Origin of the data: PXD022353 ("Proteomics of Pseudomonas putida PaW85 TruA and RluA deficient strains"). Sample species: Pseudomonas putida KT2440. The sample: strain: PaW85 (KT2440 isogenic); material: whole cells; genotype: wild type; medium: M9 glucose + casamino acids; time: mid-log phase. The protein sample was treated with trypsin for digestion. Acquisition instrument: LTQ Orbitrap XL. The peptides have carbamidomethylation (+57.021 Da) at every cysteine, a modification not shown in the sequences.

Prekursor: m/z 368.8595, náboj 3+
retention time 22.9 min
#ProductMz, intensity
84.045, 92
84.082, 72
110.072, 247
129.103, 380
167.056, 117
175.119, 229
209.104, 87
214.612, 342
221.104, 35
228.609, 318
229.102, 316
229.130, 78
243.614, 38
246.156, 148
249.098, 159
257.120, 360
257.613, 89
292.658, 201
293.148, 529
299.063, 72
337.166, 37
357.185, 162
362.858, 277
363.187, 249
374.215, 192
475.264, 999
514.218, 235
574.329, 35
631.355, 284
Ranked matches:
1. QHAHGVTQAR (prob. 99%)
Mods: none
Precursor error: -1.6 ppm
Intensity explained: 72%
Bond coverage: 7 of 9
From protein: 3-deoxy-D-manno-octulosonate 8-phosphate phosphatase KdsC (kdsC, Q88P96)
Position in protein: 137-146
Species: Pseudomonas putida
Residues the ladder does not order: Q1-A3
Explained peaks:
| m/z | ion |
|---|---|
| 84.05 | imm. Q-NH3 |
| 110.07 | imm. H |
| 175.12 | y1+ |
| 209.10 | internal HA |
| 228.61 | b4-H2O++ |
| 229.10 | b4-NH3++ |
| 229.13 | y2-NH3+ |
| 246.16 | y2+ |
| 249.10 | b2-NH3+ |
| 257.12 | b5-H2O++ |
| 257.61 | b5-NH3++ |
| 337.17 | b3+ |
| 357.19 | y3-NH3+ |
| 362.86 | prec-H2O+++ |
| 363.19 | prec-NH3+++ |
| 374.22 | y3+ |
| 475.26 | y4+ |
| 514.22 | b5-NH3+ |
| 574.33 | y5+ |
| 631.36 | y6+ |